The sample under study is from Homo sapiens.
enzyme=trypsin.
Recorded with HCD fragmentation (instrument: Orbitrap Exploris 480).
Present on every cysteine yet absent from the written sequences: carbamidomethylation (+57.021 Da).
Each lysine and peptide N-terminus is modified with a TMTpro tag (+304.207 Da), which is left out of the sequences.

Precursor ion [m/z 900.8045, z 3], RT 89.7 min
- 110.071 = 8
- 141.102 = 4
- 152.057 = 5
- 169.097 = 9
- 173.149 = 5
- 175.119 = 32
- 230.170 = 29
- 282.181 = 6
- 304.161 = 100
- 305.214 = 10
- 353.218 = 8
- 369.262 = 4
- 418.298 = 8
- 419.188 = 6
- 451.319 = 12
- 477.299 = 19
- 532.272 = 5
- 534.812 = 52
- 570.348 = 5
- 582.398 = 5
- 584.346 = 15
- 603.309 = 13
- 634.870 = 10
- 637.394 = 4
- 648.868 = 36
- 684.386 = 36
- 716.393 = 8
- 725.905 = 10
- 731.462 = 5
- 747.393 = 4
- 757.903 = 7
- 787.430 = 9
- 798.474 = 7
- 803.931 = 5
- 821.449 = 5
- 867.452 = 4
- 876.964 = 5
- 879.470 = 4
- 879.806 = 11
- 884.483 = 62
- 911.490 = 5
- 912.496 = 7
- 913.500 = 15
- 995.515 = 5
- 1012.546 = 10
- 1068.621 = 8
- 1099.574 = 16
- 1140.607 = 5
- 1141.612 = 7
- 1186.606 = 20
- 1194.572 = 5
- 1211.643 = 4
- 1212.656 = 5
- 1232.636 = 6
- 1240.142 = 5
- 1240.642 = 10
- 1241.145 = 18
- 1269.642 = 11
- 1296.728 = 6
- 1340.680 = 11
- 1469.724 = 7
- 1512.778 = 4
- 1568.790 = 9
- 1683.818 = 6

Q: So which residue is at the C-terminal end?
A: Arginine, i.e. R.

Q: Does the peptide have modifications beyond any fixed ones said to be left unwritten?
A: Yes, list oxidation on M8.

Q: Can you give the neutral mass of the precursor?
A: A neutral mass of 2699.392 Da follows from (m/z − 1.00728) × 3.

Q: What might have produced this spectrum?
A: KTDDVEAM[Oxidation]SSQPALALDER - 0.99

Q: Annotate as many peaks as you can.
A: PA-CO internal = 141.102, PA internal = 169.097, y(1) = 175.119, PAL internal = 282.181, y(2) = 304.161, cleaved tag = 305.214, PALA internal = 353.218, b(1)^2+ = 369.262, y(3) = 419.188, b(3)^2+ = 477.299, y(4) = 532.272, b(4)^2+ = 534.812, b(5)^2+ = 584.346, y(5) = 603.309, b(6)^2+ = 648.868, b(7)^2+ = 684.386, y(6) = 716.393, b(8)^2+ = 757.903, y(7) = 787.430, y(8)-NH3 = 867.452, p-CH4SO^3+ = 879.470, p-CH4SO^3+ isotope = 879.806, y(8) = 884.483, y(9)-NH3 = 995.515, y(9) = 1012.546, b(4) = 1068.621, y(10) = 1099.574, b(16)^2+ = 1141.612, y(11) = 1186.606, y(12)-CH4SO = 1269.642, b(6) = 1296.728, y(13)-CH4SO = 1340.680, y(14)-CH4SO = 1469.724, y(15)-CH4SO = 1568.790, y(16)-CH4SO = 1683.818

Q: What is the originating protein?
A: Microtubule-associated protein 1B (MAP1B, P46821), residues 1477 to 1495.